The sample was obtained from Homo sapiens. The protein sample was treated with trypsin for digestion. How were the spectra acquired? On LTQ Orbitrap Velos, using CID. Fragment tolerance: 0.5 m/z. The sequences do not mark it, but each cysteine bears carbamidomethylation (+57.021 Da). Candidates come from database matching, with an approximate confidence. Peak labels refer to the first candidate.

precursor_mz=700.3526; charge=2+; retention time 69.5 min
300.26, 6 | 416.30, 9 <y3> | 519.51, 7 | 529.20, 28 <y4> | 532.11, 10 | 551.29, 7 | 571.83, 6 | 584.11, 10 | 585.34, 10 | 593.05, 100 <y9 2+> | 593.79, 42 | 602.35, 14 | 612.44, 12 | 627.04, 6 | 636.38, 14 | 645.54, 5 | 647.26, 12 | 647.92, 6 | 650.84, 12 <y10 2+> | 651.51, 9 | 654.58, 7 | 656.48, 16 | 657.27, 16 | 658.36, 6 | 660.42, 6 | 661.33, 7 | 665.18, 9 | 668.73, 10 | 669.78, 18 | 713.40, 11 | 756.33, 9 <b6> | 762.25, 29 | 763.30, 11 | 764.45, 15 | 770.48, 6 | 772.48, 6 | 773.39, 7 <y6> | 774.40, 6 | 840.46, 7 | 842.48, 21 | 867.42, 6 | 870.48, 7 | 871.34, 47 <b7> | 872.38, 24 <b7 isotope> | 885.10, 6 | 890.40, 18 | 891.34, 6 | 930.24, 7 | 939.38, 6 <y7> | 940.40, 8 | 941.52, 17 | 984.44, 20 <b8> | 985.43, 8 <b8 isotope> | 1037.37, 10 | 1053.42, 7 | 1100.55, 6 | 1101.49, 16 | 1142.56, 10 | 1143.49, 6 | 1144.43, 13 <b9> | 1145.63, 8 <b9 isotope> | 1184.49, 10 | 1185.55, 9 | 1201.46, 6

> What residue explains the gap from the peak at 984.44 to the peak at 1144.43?
The residue matching the gap of 159.99 is cysteine (C) with carbamidomethylation, residue mass 160.03.

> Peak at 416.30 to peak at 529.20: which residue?
The interval measures 112.90 and matches leucine or isoleucine (L/I), residue mass 113.08.

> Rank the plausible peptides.
VDVFR(+10.01)EDLCTK(+8.01)
Confidence: 99%